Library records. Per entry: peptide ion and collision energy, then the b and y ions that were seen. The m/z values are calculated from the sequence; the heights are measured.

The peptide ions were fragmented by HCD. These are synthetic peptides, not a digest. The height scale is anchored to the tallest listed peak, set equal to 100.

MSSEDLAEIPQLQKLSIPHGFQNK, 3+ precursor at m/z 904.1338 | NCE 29
147.113;2 [y1]
219.080;14 [b2]
261.156;5 [y2]
306.112;3 [b3]
389.214;4 [y3]
414.212;6 [y7++]
435.154;4 [b4]
536.283;4 [y4]
550.181;12 [b5]
593.304;15 [y5]
634.859;3 [y11++]
663.265;5 [b6]
698.888;2 [y12++]
730.363;6 [y6]
734.303;5 [b7]
755.430;6 [y13++]
827.416;80 [y7]
863.345;7 [b8]
867.986;100 [y15++]
924.528;23 [y16++]
940.500;7 [y8]
976.429;3 [b9]
989.049;19 [y17++]
1024.568;41 [y18++]
1027.532;17 [y9]
1081.110;13 [y19++]
1138.624;13 [y20++]
1140.616;12 [y10]
1203.145;4 [y21++]
1246.661;5 [y22++]
1268.711;9 [y11]
1290.177;5 [y23++]
1396.770;5 [y12]
1509.854;4 [y13]
1734.965;12 [y15]

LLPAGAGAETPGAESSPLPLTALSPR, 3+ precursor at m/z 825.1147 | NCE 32
175.119;6 [y1]
227.175;9 [b2]
272.172;8 [y2]
324.228;3 [b3]
359.204;11 [y3]
395.265;2 [b4]
427.758;29 [y8++]
452.287;1 [b5]
472.288;7 [y4]
484.300;1 [y9++]
523.324;6 [b6]
532.827;5 [y10++]
543.325;9 [y5]
580.345;2 [b7]
644.373;29 [y6]
651.382;5 [b8]
757.457;8 [y7]
780.425;7 [b9]
796.936;9 [y16++]
847.460;1 [y17++]
854.509;100 [y8]
881.473;18 [b10]
967.594;7 [y9]
1035.547;4 [b12]
1064.646;79 [y10]
1106.584;5 [b13]
1124.084;1 [y24++]
1151.678;11 [y11]
1235.627;2 [b14]
1238.710;9 [y12]
1322.659;1 [b15]
1367.753;3 [y13]
1409.691;2 [b16]
1592.864;3 [y16]

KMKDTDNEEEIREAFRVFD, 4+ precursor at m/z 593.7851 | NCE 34
134.045;24 [y1]
260.143;8 [b2]
281.113;14 [y2]
302.660;1 [b5++]
360.173;7 [b6++]
481.716;3 [b8++]
503.265;5 [b4]
520.270;11 [y8++]
540.251;3 [b13+++]
546.237;3 [b9++]
576.812;59 [y9++]
590.276;3 [y14+++]
604.312;7 [b5]
641.333;53 [y10++]
683.351;8 [y5]
704.999;11 [y17+++]
705.854;100 [y11++]
719.339;13 [b6]
748.679;12 [y18+++]
754.388;5 [y6]
770.376;62 [y12++]
827.397;42 [y13++]
833.382;7 [b7]
883.431;7 [y7]
884.910;8 [y14++]
935.434;9 [y15++]
992.948;17 [y16++]
1056.995;4 [y17++]

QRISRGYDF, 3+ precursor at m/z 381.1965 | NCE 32
166.086;35 [y1]
281.113;2 [y2]
285.167;4 [b2]
321.196;7 [b5++]
349.706;9 [b6++]
431.238;12 [b7++]
485.283;2 [b4]
488.752;100 [b8++]
507.262;2 [y8++]

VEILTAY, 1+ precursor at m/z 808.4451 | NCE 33
182.081;9 [y1]
229.118;100 [b2]
253.118;11 [y2]
342.202;61 [b3]
354.166;5 [y3]
455.286;5 [b4]
467.250;2 [y4]
556.334;4 [b5]
627.371;2 [b6]

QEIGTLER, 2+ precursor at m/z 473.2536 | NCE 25
175.119;9 [y1]
258.108;18 [b2]
304.162;11 [y2]
344.703;16 [y6++]
371.193;5 [b3]
417.246;25 [y3]
518.293;19 [y4]
575.315;100 [y5]
688.399;51 [y6]
817.441;5 [y7]

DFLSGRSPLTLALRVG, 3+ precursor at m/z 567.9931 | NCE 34
175.108;2 [y2]
263.103;29 [b2]
314.711;1 [y6++]
331.209;2 [y3]
376.187;5 [b3]
444.293;13 [y4]
463.219;1 [b4]
515.330;29 [y5]
537.783;1 [b10++]
620.380;17 [y12++]
628.414;15 [y6]
663.896;100 [y13++]
676.341;1 [b6]
720.438;87 [y14++]
729.462;17 [y7]
763.373;2 [b7]
842.546;1 [y8]
939.599;3 [y9]
973.510;4 [b9]
1026.631;3 [y10]
1074.558;4 [b10]

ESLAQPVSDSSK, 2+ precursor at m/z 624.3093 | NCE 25
217.082;6 [b2]
321.177;3 [y3]
330.166;12 [b3]
360.182;2 [y7++]
401.203;12 [b4]
424.211;3 [y8++]
436.204;2 [y4]
516.272;5 [y10++]
523.236;10 [y5]
529.262;11 [b5]
559.788;1 [y11++]
622.304;2 [y6]
719.357;100 [y7]
847.416;14 [y8]
918.453;14 [y9]
1031.537;3 [y10]

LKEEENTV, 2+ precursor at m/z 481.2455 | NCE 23
118.086;72 [y1]
219.134;55 [y2]
242.186;35 [b2]
315.161;10 [b5++]
333.177;12 [y3]
371.229;8 [b3]
372.182;10 [b6++]
422.706;72 [b7++]
500.271;21 [b4]
629.314;25 [b5]
720.305;16 [y6]
743.357;53 [b6]
844.405;100 [b7]
848.400;20 [y7]

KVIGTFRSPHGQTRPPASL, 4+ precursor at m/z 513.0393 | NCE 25
132.102;33 [y1]
219.134;33 [y2]
562.322;33 [b10++]
607.995;67 [y17+++]
611.008;50 [b17+++]
640.018;67 [b18+++]
641.018;100 [y18+++]

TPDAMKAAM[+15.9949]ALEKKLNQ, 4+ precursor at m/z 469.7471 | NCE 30
147.076;40 [y1]
199.108;9 [b2]
261.119;7 [y2]
314.135;5 [b3]
315.700;2 [y5++]
385.172;6 [b4]
436.764;2 [y7++]
454.259;7 [y12+++]
467.212;4 [b9++]
472.282;2 [y8++]
497.939;4 [y13+++]
502.298;8 [y4]
502.731;5 [b10++]
521.618;12 [y14+++]
539.290;5 [b15+++]
545.800;5 [y9++]
559.960;35 [y15+++]
577.304;5 [b16+++]
581.318;12 [y10++]
592.311;100 [y16+++]
616.837;25 [y11++]
630.393;11 [y5]
680.884;14 [y12++]
746.405;4 [y13++]
759.436;10 [y6]
781.923;7 [y14++]
839.437;9 [y15++]
872.520;4 [y7]

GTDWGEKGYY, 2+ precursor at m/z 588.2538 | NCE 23
159.076;18 [b2]
182.081;85 [y1]
274.103;12 [b3]
345.145;9 [y2]
402.166;2 [y3]
451.706;7 [y7++]
460.183;13 [b4]
497.717;6 [b9++]
509.219;16 [y8++]
517.204;5 [b5]
530.261;11 [y4]
559.743;5 [y9++]
646.247;5 [b6]
659.304;11 [y5]
716.325;100 [y6]
774.342;4 [b7]
831.363;15 [b8]
902.404;45 [y7]
994.427;88 [b9]
1017.431;42 [y8]

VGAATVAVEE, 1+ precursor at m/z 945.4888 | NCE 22
400.219;20 [b5]
447.209;10 [y4]
499.287;65 [b6]
546.277;13 [y5]
570.325;95 [b7]
647.325;12 [y6]
669.393;100 [b8]
798.436;83 [b9]